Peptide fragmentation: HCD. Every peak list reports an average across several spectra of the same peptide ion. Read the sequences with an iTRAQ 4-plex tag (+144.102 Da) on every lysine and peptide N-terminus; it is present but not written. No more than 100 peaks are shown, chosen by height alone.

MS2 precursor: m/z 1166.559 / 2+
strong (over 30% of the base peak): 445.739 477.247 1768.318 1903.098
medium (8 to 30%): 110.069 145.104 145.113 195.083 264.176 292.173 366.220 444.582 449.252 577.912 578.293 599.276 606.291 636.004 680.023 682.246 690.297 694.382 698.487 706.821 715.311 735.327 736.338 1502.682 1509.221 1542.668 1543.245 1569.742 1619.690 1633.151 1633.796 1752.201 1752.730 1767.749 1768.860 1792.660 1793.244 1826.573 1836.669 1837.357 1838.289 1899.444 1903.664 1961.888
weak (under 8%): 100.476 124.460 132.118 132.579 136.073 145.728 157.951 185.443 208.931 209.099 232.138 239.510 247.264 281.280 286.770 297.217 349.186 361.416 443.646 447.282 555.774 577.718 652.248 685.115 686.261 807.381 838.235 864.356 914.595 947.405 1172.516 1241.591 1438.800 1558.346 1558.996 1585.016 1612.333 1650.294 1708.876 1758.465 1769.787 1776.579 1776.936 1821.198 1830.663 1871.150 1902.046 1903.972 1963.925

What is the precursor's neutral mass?
2331.103 Da, from (m/z − 1.00728) × 2.

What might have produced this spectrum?
FGQEEETYNIVAAHGYFGR
Conf.: 99%

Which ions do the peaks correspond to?
y2	232.138
y5	599.276
y7	807.381
b1	292.173
b2	349.186
b3	477.247
b4	606.291
b5	735.327
b6	864.356
b7-H2O	947.405
a1	264.176
a3	449.252
a4	578.293
imm(H)	110.069
imm(Y)	136.073
cleaved tag	145.104
b5 M+1	736.338

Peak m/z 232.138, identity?
For m/z 232.138, the assignment is y2: the last 2 residues (GR), charge 1+.

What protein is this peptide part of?
Photosystem II protein D1 (psbA, P83755), residues 239 to 257.

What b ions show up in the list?
b1, b2, b3, b4, b5 and b6.